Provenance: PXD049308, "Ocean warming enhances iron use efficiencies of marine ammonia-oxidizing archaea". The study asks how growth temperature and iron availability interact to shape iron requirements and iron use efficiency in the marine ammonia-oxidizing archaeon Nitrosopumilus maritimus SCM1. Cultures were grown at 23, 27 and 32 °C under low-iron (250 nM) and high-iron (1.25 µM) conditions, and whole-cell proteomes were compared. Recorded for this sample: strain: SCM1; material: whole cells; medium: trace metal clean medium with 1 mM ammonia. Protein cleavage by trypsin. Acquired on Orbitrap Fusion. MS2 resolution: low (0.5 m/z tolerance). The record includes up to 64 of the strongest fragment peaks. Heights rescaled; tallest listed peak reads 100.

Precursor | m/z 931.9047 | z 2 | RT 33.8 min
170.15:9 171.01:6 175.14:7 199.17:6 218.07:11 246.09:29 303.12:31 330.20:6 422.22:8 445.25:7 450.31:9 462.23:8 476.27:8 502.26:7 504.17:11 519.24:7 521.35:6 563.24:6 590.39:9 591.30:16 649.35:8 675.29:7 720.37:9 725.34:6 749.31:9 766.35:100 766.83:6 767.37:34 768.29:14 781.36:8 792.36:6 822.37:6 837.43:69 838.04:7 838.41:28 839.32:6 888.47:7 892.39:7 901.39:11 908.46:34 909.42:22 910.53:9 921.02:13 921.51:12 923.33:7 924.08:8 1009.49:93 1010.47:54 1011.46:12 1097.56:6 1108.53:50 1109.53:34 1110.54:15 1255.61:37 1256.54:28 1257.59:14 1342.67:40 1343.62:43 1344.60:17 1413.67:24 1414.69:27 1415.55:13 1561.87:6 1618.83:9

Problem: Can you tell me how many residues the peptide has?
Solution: The peptide is 17 residues long.

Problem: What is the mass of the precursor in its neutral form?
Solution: Mass (neutral) 1861.795 Da, computed as (m/z − 1.00728) × 2.

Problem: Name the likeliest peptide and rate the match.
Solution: NMGFASFVTAAPC[Carbamidomethyl]SSC[Carbamidomethyl]R
Estimated probability: 99%

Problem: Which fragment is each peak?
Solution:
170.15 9 ?
171.01 6 ?
175.14 7 y1
199.17 6 ?
218.07 11 a2
246.09 29 b2
303.12 31 b3
330.20 6 ?
422.22 8 ?
445.25 7 ?
450.31 9 b4
462.23 8 ?
476.27 8 ?
502.26 7 ?
504.17 11 b5-NH3
519.24 7 ?
521.35 6 b5
563.24 6 ?
590.39 9 b6-H2O
591.30 16 b6-NH3
649.35 8 ?
675.29 7 ?
720.37 9 ?
725.34 6 ?
749.31 9 y6-NH3
766.35 100 y6
766.83 6 ?
767.37 34 ?
768.29 14 ?
781.36 8 ?
792.36 6 ?
822.37 6 ?
837.43 69 y7
838.04 7 ?
838.41 28 ?
839.32 6 ?
888.47 7 ?
892.39 7 ?
901.39 11 ?
908.46 34 y8
909.42 22 y8+i
910.53 9 ?
921.02 13 ?
921.51 12 ?
923.33 7 ?
924.08 8 ?
1009.49 93 y9
1010.47 54 y9+i
1011.46 12 ?
1097.56 6 b11
1108.53 50 y10
1109.53 34 y10+i
1110.54 15 ?
1255.61 37 y11
1256.54 28 y11+i
1257.59 14 ?
1342.67 40 y12
1343.62 43 ?
1344.60 17 ?
1413.67 24 y13
1414.69 27 ?
1415.55 13 ?
1561.87 6 ?
1618.83 9 ?

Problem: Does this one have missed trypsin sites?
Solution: None.